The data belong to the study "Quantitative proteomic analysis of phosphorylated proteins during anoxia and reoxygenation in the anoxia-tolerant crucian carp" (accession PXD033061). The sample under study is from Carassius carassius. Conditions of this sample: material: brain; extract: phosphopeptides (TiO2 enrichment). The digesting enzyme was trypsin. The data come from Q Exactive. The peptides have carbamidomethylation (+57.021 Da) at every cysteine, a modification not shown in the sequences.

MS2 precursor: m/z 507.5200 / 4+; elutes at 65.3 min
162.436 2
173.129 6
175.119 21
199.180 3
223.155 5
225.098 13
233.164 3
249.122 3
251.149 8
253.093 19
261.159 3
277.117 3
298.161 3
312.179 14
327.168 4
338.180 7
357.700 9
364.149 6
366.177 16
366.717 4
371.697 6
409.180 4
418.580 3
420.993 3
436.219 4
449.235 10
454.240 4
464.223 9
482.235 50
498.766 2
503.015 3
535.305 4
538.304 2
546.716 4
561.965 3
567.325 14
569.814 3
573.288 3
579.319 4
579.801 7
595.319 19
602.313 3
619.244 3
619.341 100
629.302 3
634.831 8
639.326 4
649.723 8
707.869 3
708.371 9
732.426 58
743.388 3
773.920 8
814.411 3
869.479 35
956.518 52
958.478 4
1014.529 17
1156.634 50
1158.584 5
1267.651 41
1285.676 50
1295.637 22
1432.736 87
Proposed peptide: TKDHIFESISHLIGHHR
Confidence: 0.99
Chemical formula: C90H139N29O25
Calculated monoisotopic mass: 2026.0497 Da
Mass error: +0.6 ppm
Explained intensity: 83%
Bonds covered: 12 of 16
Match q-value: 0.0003
Precursor neutral mass: 2026.051 Da
Peak assignments: 175.12 is y1; 223.16 is int HI-CO; 225.10 is int SH; 233.16 is int IF-CO; 249.12 is int FE-CO; 251.15 is int HI; 253.09 is int DH; 261.16 is int IF; 277.12 is int FE; 298.16 is b5^2; 312.18 is y2; 327.17 is b3-H2O; 338.18 is int ISH; 364.15 is int FES; 366.18 is int DHI; 366.72 is y6^2; 371.70 is b6^2; 436.22 is b7^2; 449.24 is y3; 454.24 is a4; 464.22 is b4-H2O; 482.24 is b4; 503.02 is precursor-H2O^4; 535.31 is y9^2; 567.33 is a5; 569.81 is y10-H2O^2; 595.32 is b5; 602.31 is y5-NH3; 619.34 is y5; 634.83 is y11-NH3^2; 707.87 is y12-H2O^2; 708.37 is y12-NH3^2; 732.43 is y6; 869.48 is y7; 956.52 is y8; 1156.63 is y10; 1158.58 is b10; 1285.68 is y11; 1295.64 is b11; 1432.74 is y12